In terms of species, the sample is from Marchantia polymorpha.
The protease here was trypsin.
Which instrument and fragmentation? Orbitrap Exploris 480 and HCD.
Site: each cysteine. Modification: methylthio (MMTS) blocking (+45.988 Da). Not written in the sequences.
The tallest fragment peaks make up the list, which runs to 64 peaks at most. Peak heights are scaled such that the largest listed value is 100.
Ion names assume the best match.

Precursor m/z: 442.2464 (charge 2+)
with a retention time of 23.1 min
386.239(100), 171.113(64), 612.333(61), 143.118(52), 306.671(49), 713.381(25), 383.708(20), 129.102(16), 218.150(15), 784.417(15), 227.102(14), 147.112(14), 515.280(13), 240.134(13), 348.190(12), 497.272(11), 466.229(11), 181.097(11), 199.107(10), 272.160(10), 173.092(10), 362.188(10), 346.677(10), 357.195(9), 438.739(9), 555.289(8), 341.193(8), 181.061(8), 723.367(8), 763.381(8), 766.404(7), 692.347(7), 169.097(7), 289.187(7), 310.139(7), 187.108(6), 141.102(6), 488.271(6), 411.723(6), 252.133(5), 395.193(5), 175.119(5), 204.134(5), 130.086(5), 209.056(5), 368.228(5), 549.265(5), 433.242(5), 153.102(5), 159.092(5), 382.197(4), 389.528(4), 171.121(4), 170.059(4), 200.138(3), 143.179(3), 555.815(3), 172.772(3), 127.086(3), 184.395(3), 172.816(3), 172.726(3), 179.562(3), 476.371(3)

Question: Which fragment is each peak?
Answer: 147.112 y1 +K | 218.150 y2 +A | 289.187 y3 +A | 386.239 y4 +P | 515.280 y5 +E | 612.333 y6 +P | 306.671 y6²⁺ | 713.381 y7 +T | 357.195 y7²⁺ | 784.417 y8 +A | 171.113 b2 +VA | 272.160 b3 +T | 129.102 y1-H2O | 130.086 y1-NH3 | 200.138 y2-H2O | 368.228 y4-H2O | 497.272 y5-H2O | 348.190 y7-H2O²⁺ | 766.404 y8-H2O | 383.708 y8-H2O²⁺ | 153.102 b2-H2O | 143.118 a2 | 433.242 precursor-H2O²⁺ | 141.102 int PA-CO | 169.097 int PA | 173.092 int AT | 181.097 int TP-H2O | 199.107 int TP | 227.102 int PE | 240.134 int PAA | 395.193 int PEPA | 466.229 int PEPAA

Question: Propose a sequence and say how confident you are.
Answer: VATPEPAAK, 0.99

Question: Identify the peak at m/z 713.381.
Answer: That's y7 at m/z 713.381, in other words the last 7 residues (TPEPAAK), charge 1+.